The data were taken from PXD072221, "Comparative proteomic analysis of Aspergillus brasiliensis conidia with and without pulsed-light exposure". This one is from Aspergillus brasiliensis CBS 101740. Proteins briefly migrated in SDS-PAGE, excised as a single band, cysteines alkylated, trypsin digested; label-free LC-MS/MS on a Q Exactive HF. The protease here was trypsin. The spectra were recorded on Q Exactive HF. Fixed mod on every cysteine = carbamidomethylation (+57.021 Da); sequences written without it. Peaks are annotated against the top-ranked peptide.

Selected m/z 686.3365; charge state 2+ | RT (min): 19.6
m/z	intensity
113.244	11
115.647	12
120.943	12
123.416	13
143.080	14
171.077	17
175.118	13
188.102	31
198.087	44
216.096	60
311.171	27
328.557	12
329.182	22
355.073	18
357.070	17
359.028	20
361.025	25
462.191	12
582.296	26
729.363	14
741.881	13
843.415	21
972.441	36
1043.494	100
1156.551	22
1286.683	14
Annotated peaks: y6 (582.296), y7 +F (729.363), y8 +N (843.415), y9 +E (972.441), y10 +A (1043.494), y11 +I (1156.551), b2 +NT (216.096), b3 +I (329.182), b2-H2O (198.087), b3-H2O (311.171), a2 (188.102)
Ranked matches:
1. NTIAENFGGPSHK [very high]
Chemical formula: C59H90N18O20
Calculated monoisotopic mass: 1370.6579 Da
Precursor mass error: +0.4 ppm
Share of listed intensity explained: 64%
Cleavages seen: 6 of 12
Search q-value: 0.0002
Protein match: Retinol dehydrogenase 12 (ASPBRDRAFT_162852, A0A1L9U648)
Protein positions: 6-18
Species: Aspergillus brasiliensis
Observed mass: 1370.658 Da
Order not shown by the fragments: N1-T2, G8-K13